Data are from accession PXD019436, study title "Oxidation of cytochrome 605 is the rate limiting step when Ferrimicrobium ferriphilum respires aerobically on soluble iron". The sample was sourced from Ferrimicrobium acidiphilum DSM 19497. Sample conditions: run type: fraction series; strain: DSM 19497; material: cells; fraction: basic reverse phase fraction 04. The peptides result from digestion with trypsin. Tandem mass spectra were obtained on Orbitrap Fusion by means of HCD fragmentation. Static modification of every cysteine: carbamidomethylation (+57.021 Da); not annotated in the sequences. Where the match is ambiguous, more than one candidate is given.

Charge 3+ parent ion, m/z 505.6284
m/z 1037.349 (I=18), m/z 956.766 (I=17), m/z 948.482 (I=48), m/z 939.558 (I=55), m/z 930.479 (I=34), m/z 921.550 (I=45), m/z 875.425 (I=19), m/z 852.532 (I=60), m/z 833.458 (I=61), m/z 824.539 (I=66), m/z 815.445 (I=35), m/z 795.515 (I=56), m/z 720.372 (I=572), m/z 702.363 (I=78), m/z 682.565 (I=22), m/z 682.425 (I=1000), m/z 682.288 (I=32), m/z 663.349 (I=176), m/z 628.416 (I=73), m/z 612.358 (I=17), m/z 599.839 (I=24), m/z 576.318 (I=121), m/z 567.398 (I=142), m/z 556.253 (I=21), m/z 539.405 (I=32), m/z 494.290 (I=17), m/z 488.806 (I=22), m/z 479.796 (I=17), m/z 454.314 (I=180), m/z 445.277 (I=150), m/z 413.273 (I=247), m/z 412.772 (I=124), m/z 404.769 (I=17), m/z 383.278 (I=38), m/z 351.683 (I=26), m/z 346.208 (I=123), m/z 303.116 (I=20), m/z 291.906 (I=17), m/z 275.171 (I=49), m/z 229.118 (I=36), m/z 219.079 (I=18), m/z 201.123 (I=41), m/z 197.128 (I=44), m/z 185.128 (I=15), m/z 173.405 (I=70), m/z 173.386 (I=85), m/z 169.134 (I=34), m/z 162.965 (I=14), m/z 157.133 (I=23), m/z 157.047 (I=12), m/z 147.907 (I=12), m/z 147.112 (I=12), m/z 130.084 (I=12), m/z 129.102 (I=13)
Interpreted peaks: y1 +K (147.11), y3 +GA (275.17), y4 +A (346.21), y5 +V (445.28), y6 +M (576.32), y7 +S (663.35), y8 +G (720.37), y9 +L (833.46), y10 +D (948.48), b3 +RLI (383.28), b4 +A (454.31), b5 +L (567.40), b6 +D (682.43), b7 +L (795.52), b8 +G (852.53), b9 +S (939.56), y1-H2O (129.10), y1-NH3 (130.08), y2-NH3 (201.12), y8-H2O (702.36), y8-H2O++ (351.68), y9-H2O (815.45), y10-H2O (930.48), b9-H2O (921.55), a5 (539.41), a8 (824.54), IA-CO internal (157.13), IA internal (185.13), SM internal (219.08), LD internal (229.12)
Putative IDs:
#1 RLIALDLGSMVAGAK - 99%
Modifications: none | Elemental formula: C66H119N19O19S | Theoretical neutral mass: 1513.8650 Da | Backbone bonds with an ion: 11 of 14 | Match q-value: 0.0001 | Protein: Chaperone protein ClpB (clpB, A0A0D8FVV8) | Location: 224-238 | Organism: Ferrimicrobium acidiphilum | Measured neutral mass: 1513.863 Da